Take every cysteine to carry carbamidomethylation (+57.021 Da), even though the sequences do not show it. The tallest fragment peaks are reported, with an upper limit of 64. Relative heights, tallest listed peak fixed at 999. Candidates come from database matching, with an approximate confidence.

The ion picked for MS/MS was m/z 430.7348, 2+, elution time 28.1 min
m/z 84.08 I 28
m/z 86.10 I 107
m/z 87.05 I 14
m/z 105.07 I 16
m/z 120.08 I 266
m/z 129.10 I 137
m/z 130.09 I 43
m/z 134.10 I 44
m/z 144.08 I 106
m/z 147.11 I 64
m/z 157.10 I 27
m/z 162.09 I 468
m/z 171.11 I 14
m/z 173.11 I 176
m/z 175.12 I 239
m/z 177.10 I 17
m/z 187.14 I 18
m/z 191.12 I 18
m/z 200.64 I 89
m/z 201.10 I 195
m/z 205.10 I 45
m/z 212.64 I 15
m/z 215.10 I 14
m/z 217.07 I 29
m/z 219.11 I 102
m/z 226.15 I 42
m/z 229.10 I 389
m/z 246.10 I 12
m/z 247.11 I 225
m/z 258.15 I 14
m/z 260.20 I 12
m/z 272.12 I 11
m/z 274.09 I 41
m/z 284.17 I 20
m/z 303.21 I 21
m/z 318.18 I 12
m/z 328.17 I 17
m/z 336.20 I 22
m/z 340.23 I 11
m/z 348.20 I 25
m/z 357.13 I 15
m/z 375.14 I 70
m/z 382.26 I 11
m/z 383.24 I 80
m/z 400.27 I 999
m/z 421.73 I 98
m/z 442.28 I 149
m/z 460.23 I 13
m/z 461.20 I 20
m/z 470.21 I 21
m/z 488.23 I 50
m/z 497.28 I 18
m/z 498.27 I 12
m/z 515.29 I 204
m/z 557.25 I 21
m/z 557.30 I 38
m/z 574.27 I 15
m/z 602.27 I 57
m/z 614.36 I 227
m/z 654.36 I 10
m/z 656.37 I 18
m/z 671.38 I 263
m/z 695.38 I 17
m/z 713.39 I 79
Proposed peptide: (+42.01)-FGVDPKR
How sure: probable, 85%
Close rivals: none of these (unlikely, 15%)
Modifications: acetylation on the N-terminus | Calculated monoisotopic mass: 859.4552 Da | Precursor mass error: -0.2 ppm | Share of listed intensity explained: 70% | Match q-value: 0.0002 | Neutral mass: 859.455 Da | Stretches of unproven order: none
Annotation:
m/z 84.08 I 28 "K-NH3 immonium"
m/z 86.10 I 107 "none"
m/z 87.05 I 14 "none"
m/z 105.07 I 16 "none"
m/z 120.08 I 266 "F immonium"
m/z 129.10 I 137 "internal-GV-CO"
m/z 130.09 I 43 "none"
m/z 134.10 I 44 "none"
m/z 144.08 I 106 "none"
m/z 147.11 I 64 "none"
m/z 157.10 I 27 "internal-GV"
m/z 162.09 I 468 "a1"
m/z 171.11 I 14 "none"
m/z 173.11 I 176 "none"
m/z 175.12 I 239 "y1"
m/z 177.10 I 17 "none"
m/z 187.14 I 18 "none"
m/z 191.12 I 18 "none"
m/z 200.64 I 89 "none"
m/z 201.10 I 195 "none"
m/z 205.10 I 45 "none"
m/z 212.64 I 15 "none"
m/z 215.10 I 14 "internal-VD"
m/z 217.07 I 29 "none"
m/z 219.11 I 102 "a2"
m/z 226.15 I 42 "internal-PK"
m/z 229.10 I 389 "b2-H2O"
m/z 246.10 I 12 "none"
m/z 247.11 I 225 "b2"
m/z 258.15 I 14 "y4++"
m/z 260.20 I 12 "none"
m/z 272.12 I 11 "internal-GVD"
m/z 274.09 I 41 "none"
m/z 284.17 I 20 "none"
m/z 303.21 I 21 "y2"
m/z 318.18 I 12 "a3"
m/z 328.17 I 17 "b3-H2O"
m/z 336.20 I 22 "y6++"
m/z 340.23 I 11 "none"
m/z 348.20 I 25 "none"
m/z 357.13 I 15 "none"
m/z 375.14 I 70 "none"
m/z 382.26 I 11 "y3-H2O"
m/z 383.24 I 80 "y3-NH3"
m/z 400.27 I 999 "y3"
m/z 421.73 I 98 "p-H2O++"
m/z 442.28 I 149 "none"
m/z 460.23 I 13 "none"
m/z 461.20 I 20 "b4"
m/z 470.21 I 21 "none"
m/z 488.23 I 50 "none"
m/z 497.28 I 18 "y4-H2O"
m/z 498.27 I 12 "y4-NH3"
m/z 515.29 I 204 "y4"
m/z 557.25 I 21 "none"
m/z 557.30 I 38 "none"
m/z 574.27 I 15 "none"
m/z 602.27 I 57 "none"
m/z 614.36 I 227 "y5"
m/z 654.36 I 10 "y6-NH3"
m/z 656.37 I 18 "none"
m/z 671.38 I 263 "y6"
m/z 695.38 I 17 "none"
m/z 713.39 I 79 "none"

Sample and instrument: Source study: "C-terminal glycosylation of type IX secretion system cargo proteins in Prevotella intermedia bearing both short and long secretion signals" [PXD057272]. Sample organism: Prevotella intermedia ATCC 25611 = DSM 20706. Proteolysis was carried out with trypsin. Data acquired on Orbitrap Fusion Lumos.